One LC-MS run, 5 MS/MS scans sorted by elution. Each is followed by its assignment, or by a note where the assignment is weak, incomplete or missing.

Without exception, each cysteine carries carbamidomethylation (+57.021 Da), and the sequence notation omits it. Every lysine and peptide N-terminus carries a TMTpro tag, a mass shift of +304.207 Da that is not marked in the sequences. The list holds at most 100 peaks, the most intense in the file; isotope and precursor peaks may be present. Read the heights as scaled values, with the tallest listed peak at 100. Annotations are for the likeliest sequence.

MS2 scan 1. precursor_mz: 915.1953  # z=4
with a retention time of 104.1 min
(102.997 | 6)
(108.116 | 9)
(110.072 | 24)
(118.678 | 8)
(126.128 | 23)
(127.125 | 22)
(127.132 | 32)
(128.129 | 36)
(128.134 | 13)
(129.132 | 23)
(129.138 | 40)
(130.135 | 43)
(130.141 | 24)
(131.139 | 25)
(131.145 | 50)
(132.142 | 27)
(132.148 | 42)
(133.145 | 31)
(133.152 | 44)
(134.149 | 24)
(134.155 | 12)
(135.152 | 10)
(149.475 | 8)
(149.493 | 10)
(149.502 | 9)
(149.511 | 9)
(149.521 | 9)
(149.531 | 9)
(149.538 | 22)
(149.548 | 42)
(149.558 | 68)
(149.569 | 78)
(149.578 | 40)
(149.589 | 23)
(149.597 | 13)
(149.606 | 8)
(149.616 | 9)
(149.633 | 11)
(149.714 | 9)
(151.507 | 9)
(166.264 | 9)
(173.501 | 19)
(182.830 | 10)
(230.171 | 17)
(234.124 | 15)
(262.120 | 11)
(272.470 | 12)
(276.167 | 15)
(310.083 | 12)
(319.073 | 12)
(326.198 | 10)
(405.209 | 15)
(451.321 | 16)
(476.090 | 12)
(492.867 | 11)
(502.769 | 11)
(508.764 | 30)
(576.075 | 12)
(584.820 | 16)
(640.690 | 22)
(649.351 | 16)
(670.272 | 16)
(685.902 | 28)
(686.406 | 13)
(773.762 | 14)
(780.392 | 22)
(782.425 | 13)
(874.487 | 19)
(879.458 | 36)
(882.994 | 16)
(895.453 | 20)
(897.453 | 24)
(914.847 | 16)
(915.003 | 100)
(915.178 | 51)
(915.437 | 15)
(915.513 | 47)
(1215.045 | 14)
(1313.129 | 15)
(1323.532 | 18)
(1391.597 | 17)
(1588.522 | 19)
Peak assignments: y2 276.167; y3 405.209; y11++ 670.272; y18++ 1215.045; b3 649.351; b4 780.392; b5 879.458; b6++ 508.764; immonium H 110.072; tag reporter 126.128; tag reporter 127.125; tag reporter 127.132; tag reporter 128.129; tag reporter 128.134; tag reporter 129.132; tag reporter 129.138; tag reporter 130.135; tag reporter 130.141; tag reporter 131.139; tag reporter 131.145; tag reporter 132.142; tag reporter 132.148; tag reporter 133.145; tag reporter 133.152; tag reporter 134.149; tag reporter 134.155; tag reporter 135.152
Top candidate: SQEMVHLVNKEPSETPDQCM[+15.9949]TADETR with an M+1 precursor
Estimated probability: 80%
Lower-ranked matches: SQEMVHLVNKEP[+15.9949]SETPDQCMTADETR with an M+1 precursor (10%)

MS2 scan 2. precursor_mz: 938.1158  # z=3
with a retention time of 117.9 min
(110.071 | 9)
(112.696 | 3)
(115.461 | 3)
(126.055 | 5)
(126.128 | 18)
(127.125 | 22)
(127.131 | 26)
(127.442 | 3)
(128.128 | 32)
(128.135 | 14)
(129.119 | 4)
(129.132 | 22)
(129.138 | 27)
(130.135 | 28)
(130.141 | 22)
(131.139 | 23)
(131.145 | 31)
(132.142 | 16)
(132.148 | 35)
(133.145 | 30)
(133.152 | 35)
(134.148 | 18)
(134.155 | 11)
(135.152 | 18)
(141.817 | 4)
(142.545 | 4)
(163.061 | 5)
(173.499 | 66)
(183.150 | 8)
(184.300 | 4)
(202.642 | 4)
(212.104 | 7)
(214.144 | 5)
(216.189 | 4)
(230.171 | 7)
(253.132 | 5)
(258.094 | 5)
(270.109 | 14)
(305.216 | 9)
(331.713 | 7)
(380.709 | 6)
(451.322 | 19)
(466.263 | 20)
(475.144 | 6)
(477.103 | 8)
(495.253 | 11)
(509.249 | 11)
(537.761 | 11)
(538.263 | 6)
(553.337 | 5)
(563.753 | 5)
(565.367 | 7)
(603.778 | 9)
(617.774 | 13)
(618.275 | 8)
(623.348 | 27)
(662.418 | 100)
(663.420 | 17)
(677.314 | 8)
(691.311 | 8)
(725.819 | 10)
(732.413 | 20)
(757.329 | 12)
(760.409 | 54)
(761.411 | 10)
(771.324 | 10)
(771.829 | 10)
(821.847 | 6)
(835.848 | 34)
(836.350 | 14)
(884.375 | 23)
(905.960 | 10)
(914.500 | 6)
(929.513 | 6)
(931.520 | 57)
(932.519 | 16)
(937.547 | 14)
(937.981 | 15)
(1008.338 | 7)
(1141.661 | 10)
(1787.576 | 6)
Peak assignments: y1 451.322; y2 565.367; y3 662.418; y3++ 331.713; y6 931.520; y6++ 466.263; y8 1141.661; b3 623.348; b4 760.409; b4++ 380.709; b6++ 509.249; b7++ 537.761; b8++ 617.774; b9++ 691.311; b10++ 771.324; b11++ 835.848; b12++ 884.375; y6-NH3 914.500; a4 732.413; int(PN) 212.104; int(PGD) 270.109; int(PCGC) 475.144; immonium H 110.071; tag ion 305.216; tag reporter 126.128; tag reporter 127.125; tag reporter 127.131; tag reporter 128.128; tag reporter 128.135; tag reporter 129.132; tag reporter 129.138; tag reporter 130.135; tag reporter 130.141; tag reporter 131.139; tag reporter 131.145; tag reporter 132.142; tag reporter 132.148; tag reporter 133.145; tag reporter 133.152; tag reporter 134.148; tag reporter 134.155; tag reporter 135.152; b7++ 13C 538.263; b8++ 13C 618.275; y3 13C 663.420; b4 13C 761.411; b10++ 13C 771.829; b11++ 13C 836.350; y6 13C 932.519
Top candidate: GFNHPCGCFCEPLPGDPNK with an M+1 precursor
Estimated probability: 99%

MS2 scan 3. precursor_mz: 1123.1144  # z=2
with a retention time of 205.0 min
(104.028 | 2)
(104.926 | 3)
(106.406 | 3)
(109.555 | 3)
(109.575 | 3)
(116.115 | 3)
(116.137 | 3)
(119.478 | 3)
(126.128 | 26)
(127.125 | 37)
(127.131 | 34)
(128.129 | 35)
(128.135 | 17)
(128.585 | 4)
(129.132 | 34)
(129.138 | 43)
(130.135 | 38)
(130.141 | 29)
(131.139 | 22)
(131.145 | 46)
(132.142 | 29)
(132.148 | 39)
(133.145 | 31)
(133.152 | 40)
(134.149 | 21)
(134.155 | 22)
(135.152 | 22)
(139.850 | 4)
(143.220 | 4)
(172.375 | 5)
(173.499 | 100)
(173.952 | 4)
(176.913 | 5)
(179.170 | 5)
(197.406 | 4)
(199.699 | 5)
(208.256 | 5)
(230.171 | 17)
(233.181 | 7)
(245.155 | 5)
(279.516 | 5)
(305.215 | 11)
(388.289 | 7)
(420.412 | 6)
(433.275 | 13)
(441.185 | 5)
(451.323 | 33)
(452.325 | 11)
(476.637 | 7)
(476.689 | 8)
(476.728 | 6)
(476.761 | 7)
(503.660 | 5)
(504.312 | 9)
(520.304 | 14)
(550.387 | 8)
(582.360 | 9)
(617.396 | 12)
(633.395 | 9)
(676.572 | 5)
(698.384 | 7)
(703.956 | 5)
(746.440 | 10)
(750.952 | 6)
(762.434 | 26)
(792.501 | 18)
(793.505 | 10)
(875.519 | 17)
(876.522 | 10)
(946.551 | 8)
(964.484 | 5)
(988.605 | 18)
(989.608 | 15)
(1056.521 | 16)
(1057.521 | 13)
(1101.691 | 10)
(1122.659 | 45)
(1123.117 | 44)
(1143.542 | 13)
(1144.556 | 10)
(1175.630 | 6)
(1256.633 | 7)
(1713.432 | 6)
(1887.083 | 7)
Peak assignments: y1 451.323; y3 698.384; y6 1056.521; y7 1143.542; y8 1256.633; b2 520.304; b3 633.395; b4 762.434; b5 875.519; b6 988.605; b7 1101.691; tag ion 305.215; tag reporter 126.128; tag reporter 127.125; tag reporter 127.131; tag reporter 128.129; tag reporter 128.135; tag reporter 129.132; tag reporter 129.138; tag reporter 130.135; tag reporter 130.141; tag reporter 131.139; tag reporter 131.145; tag reporter 132.142; tag reporter 132.148; tag reporter 133.145; tag reporter 133.152; tag reporter 134.149; tag reporter 134.155; tag reporter 135.152; y1 13C 452.325; b5 13C 876.522; b6 13C 989.608; y6 13C 1057.521
Top candidate: SQLELLISPTCSCK with an M+1 precursor
Estimated probability: 98%

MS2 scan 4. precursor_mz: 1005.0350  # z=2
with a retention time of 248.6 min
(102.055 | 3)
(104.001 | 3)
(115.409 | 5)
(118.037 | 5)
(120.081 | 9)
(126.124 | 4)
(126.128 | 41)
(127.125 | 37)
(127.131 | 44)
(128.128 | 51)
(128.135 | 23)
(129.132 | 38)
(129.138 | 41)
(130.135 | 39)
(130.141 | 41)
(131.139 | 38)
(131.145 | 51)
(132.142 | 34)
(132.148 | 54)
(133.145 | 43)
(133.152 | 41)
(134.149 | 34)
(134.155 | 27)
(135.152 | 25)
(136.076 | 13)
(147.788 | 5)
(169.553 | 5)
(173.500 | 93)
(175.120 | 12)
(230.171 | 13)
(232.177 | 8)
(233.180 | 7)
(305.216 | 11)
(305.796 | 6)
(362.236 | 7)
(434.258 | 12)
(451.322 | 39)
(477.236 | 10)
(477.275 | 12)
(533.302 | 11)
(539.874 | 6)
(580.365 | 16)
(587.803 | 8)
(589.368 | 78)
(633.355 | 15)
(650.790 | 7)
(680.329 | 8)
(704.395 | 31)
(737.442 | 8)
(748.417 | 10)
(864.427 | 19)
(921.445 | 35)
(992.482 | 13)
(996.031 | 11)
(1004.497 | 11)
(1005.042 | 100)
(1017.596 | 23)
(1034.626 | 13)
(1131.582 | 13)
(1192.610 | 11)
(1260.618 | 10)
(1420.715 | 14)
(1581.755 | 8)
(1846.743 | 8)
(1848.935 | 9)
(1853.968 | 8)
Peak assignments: y1 175.120; y5 589.368; y6 704.395; y9 1017.596; b1 362.236; b5 748.417; b7 992.482; b9 1192.610; b11 1420.715; precursor-H2O++ 996.031; precursor++ 1005.042; immonium E 102.055; tag ion 305.216; tag reporter 126.124; tag reporter 126.128; tag reporter 127.125; tag reporter 127.131; tag reporter 128.128; tag reporter 128.135; tag reporter 129.132; tag reporter 129.138; tag reporter 130.135; tag reporter 130.141; tag reporter 131.139; tag reporter 131.145; tag reporter 132.142; tag reporter 132.148; tag reporter 133.145; tag reporter 133.152; tag reporter 134.149; tag reporter 134.155; tag reporter 135.152
Top candidate: GLGTDEDSILN[+0.9840]LLTSR
Estimated probability: 85%

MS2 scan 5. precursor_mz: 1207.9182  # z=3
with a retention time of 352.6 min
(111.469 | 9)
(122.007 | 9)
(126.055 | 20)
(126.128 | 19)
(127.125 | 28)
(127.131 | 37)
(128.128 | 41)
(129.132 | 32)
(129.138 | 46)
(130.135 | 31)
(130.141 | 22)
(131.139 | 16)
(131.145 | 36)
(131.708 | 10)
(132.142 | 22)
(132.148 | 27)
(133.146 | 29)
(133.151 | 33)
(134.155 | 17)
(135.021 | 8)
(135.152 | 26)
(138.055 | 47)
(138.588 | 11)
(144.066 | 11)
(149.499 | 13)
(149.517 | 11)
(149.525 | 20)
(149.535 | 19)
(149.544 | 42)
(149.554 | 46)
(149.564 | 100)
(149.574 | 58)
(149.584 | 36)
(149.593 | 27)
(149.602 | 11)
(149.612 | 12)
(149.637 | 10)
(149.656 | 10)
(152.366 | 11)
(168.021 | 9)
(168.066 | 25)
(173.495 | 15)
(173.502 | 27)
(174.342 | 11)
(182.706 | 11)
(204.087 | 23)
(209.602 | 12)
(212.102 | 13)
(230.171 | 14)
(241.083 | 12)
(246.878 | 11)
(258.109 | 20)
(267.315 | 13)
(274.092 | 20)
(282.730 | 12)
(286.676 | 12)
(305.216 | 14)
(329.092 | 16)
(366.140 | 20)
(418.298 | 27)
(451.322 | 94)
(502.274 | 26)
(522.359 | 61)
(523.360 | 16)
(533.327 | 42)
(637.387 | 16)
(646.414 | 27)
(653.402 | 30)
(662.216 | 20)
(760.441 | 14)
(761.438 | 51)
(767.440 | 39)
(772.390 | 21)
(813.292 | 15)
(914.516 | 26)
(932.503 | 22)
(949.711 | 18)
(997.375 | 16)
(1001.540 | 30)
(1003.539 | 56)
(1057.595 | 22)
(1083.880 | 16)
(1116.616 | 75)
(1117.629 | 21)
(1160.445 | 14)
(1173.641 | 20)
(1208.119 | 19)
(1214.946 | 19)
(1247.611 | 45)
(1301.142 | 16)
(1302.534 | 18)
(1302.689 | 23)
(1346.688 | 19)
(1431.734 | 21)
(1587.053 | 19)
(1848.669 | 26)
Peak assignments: y1 451.322; y2 522.359; y3 653.402; y4 767.440; y5 914.516; y6 1001.540; y8 1247.611; y9 1346.688; b1 418.298; b2 533.327; b3 646.414; b4 761.438; b6 932.503; b7 1003.539; b8 1116.616; b9 1173.641; b10 1302.689; b11 1431.734; tag ion 305.216; tag reporter 126.128; tag reporter 127.125; tag reporter 127.131; tag reporter 128.128; tag reporter 129.132; tag reporter 129.138; tag reporter 130.135; tag reporter 130.141; tag reporter 131.139; tag reporter 131.145; tag reporter 132.142; tag reporter 132.148; tag reporter 133.146; tag reporter 133.151; tag reporter 134.155; tag reporter 135.152; y2 13C 523.360; b8 13C 1117.629
Top candidate: LDLN[+0.9840]GNALGEEGCEQLQEVMDSFNMAK
Estimated probability: 98%

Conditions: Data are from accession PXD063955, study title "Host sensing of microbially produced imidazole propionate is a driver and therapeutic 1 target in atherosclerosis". The sample originates from Mus musculus. Cells lysed in 2% SDS/TCEP buffer with protease and phosphatase inhibitors, boiled, clarified; protein digested and analysed by LC-MS/MS on an Orbitrap Fusion, likely isobaric-labelled multiplexes with peptide fractions. Protease used: trypsin. Peptides were fragmented with HCD and the spectra were recorded on Orbitrap Fusion.